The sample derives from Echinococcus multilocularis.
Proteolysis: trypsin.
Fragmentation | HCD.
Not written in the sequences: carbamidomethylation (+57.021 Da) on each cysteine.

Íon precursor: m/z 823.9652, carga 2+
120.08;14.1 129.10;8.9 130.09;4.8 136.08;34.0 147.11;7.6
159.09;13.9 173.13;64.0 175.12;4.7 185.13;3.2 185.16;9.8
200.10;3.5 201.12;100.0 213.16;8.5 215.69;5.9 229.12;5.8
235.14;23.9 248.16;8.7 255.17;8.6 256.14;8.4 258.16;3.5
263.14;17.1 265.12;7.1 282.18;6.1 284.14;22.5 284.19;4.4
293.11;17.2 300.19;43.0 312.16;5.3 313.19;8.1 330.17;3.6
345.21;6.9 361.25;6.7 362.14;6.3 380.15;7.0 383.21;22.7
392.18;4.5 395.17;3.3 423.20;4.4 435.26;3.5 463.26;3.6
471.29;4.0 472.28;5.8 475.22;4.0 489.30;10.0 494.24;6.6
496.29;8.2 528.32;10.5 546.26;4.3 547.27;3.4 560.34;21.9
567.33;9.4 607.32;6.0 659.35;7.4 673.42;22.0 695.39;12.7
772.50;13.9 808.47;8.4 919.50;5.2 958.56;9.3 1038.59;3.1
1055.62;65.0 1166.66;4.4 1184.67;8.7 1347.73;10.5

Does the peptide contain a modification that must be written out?
No.

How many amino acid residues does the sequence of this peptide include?
A total of 14 residues.

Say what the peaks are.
{"y(1) +K": 147.11, "y(2) +T": 248.16, "y(3) +L": 361.25, "y(4) +Q": 489.30, "y(5) +A": 560.34, "y(6) +L": 673.42, "y(7) +V": 772.50, "y(8) +W": 958.56, "y(9) +P": 1055.62, "y(9)^2": 528.32, "y(10) +E": 1184.67, "y(11) +Y": 1347.73, "b(2) +SL": 201.12, "b(3) +V": 300.19, "b(4) +Y": 463.26, "y(1)-18": 129.10, "y(1)-17": 130.09, "y(4)-18": 471.29, "y(4)-17": 472.28, "y(9)-17": 1038.59, "y(10)-18": 1166.66, "b(3)-18": 282.18, "a(2)": 173.13, "a(4)": 435.26, "int. LA": 185.13, "int. LV-28": 185.16, "int. AQ": 200.10, "int. LV": 213.16, "int. VY-28": 235.14, "int. PW-28": 256.14, "int. VY": 263.14, "int. YE-28": 265.12, "int. PW": 284.14, "int. YE": 293.11, "int. LAQ": 313.19, "int. PWV": 383.21, "int. VYE": 392.18, "int. PWVL": 496.29, "int. PWVLA": 567.33, "int. PWVLAQ": 695.39, "immonium Y": 136.08, "immonium W": 159.09}

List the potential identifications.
{"SLVYEPWVLAQLTK": 0.99}

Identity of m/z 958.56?
m/z 958.56: y(8), the last 8 residues (WVLAQLTK), charge 1+.

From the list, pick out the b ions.
b2, b3 and b4.